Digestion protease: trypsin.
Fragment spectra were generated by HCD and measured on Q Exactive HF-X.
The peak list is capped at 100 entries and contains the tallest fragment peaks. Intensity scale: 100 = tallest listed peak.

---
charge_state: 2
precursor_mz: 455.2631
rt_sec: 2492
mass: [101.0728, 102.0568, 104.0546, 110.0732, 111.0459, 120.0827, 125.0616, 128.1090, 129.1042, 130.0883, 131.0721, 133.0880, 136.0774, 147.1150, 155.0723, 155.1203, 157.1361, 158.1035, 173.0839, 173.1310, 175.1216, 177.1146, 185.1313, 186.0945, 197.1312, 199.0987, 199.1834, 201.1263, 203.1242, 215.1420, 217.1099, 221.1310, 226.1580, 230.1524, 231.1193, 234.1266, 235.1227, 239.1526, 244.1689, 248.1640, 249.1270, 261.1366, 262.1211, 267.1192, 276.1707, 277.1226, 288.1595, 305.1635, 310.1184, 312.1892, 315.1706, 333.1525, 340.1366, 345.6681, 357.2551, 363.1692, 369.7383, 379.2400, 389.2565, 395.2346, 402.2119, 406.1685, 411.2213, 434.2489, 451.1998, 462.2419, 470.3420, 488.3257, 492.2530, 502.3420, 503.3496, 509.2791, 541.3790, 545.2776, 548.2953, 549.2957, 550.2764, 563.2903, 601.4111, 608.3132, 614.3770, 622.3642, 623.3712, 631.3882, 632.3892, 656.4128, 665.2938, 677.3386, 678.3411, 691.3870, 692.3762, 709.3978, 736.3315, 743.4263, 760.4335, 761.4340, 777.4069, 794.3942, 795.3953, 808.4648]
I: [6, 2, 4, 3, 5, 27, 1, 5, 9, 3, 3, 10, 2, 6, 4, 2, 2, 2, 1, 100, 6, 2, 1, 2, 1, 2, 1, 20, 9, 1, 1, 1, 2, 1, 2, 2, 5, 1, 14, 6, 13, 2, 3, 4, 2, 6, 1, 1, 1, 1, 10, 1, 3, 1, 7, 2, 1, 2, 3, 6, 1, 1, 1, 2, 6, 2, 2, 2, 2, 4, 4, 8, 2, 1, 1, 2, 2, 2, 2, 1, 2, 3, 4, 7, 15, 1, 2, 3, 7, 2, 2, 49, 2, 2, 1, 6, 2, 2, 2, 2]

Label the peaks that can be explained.
120.08 = immonium F; 129.10 = y1-H2O; 130.09 = y1-NH3; 147.12 = y1; 173.13 = a2; 201.13 = b2; 221.13 = internal FT-CO; 230.15 = y2-H2O; 234.13 = internal NF-CO; 248.16 = y2; 249.13 = internal FT; 262.12 = internal NF; 288.16 = b3; 315.17 = internal SIN; 363.17 = internal NFT; 395.23 = y3; 462.24 = internal SINF; 492.25 = y4-NH3; 509.28 = y4; 622.36 = y5; 691.39 = y6-H2O; 692.38 = y6-NH3; 709.40 = y6; 808.46 = y7

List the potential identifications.
1. TVSINFTK - 99%

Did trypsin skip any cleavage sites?
No missed cleavages.

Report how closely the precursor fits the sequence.
The m/z should be 455.2556 in theory, so the error is +16.4 ppm.